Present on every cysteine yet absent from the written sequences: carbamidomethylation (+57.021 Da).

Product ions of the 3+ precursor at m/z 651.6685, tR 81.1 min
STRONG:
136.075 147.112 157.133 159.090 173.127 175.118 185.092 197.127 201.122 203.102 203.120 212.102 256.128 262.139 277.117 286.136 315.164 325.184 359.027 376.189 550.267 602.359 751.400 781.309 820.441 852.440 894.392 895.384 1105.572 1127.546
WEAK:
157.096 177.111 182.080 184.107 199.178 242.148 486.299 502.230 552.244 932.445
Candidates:
- TTAFEGAVPNITVNYIDK: 90%
Molecular formula: C88H137N21O29
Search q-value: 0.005
From protein: Uncharacterized protein (NITMOv2_1266, A0A0K2G9Z6)
Organism: Nitrospira moscoviensis
Observed mass: 1951.984 Da
Stretches of unproven order: A3-I11, V13-I16
Annotated peaks:
  136.075 imm. Y
  147.112 y1
  185.092 b2-H2O
  203.102 b2
  256.128 b3-H2O
  262.139 y2
  315.164 internal TVN
  325.184 internal PNI
  751.400 y6
  852.440 y7

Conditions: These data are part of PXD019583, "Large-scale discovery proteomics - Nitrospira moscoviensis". Taxon: Nitrospira moscoviensis. Recorded for this sample: run type: fraction series; strain: M-1; genome: NZ_CP011801.1; material: cells; medium: NOB mineral salts medium with nitrite; setting: membrane bioreactor, steady state; extract: soluble protein fraction, high pH reversed-phase fractionated; fraction: high pH fraction 8. Digestion protease: trypsin. The measurements were made on Q Exactive.